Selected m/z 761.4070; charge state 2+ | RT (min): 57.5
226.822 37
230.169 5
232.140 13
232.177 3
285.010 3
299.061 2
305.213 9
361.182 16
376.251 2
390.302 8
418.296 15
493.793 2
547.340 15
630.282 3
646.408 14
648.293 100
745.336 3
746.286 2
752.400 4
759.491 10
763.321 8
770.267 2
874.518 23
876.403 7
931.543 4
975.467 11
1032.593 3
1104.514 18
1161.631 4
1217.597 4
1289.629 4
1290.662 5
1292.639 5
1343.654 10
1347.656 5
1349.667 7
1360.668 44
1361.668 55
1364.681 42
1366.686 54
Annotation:
- y2, 232.140
- cleaved tag, 305.213
- y3, 361.182
- a1, 390.302
- b1, 418.296
- b2, 547.340
- y6-18, 630.282
- b3, 646.408
- y6, 648.293
- y7-17, 746.286
- precursor-18(2+), 752.400
- b4, 759.491
- y7, 763.321
- b5, 874.518
- y8, 876.403
- b6, 931.543
- y9, 975.467
- b7, 1032.593
- y10, 1104.514
- b8, 1161.631
- b9, 1290.662
Interpretation: [+304.2071]-IEVIDGTEEGR
How sure: 99%
Chemical formula: C58[13C]7H109N15[15N]2O24
Theoretical neutral mass: 1520.8007 Da
Matched intensity: 50%
Cleavages seen: 9 of 10
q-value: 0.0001
Species: Bdellovibrio bacteriovorus

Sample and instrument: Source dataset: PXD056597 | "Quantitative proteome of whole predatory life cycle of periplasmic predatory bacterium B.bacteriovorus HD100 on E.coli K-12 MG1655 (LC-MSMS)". The analysed material came from Bdellovibrio bacteriovorus HD100. Experimental condition: strain: HD100 and K-12 MG1655; material: cell pellet; genotype: wild type; medium: Ca/HEPES buffer. Protease: trypsin. Source instrument: Orbitrap Fusion Lumos.